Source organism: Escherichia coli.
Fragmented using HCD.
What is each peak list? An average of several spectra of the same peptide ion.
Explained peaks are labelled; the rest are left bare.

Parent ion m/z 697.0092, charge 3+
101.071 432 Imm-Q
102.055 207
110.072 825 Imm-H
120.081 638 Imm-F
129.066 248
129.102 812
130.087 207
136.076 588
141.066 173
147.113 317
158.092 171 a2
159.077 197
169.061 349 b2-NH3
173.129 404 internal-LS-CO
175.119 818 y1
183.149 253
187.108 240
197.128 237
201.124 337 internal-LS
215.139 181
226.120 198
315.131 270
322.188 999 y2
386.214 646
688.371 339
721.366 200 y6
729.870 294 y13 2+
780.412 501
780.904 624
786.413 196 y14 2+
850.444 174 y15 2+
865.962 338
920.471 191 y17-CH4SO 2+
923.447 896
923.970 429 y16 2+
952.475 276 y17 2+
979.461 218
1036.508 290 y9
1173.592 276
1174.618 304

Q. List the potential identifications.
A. GQGM[Oxidation]QILATHLSDNAVDFR
Confidence in the match: 99%

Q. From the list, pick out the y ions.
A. y1, y2, y6, y9, y13, y14, y15, y16 and y17.

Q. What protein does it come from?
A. tRNA (guanosine(18)-2'-O)-methyltransferase (trmH, P0AGJ2), residues 88 to 106.

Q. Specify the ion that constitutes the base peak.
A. m/z: 322.188 | Ion: y2 | Description: the last 2 residues (FR), charge 1+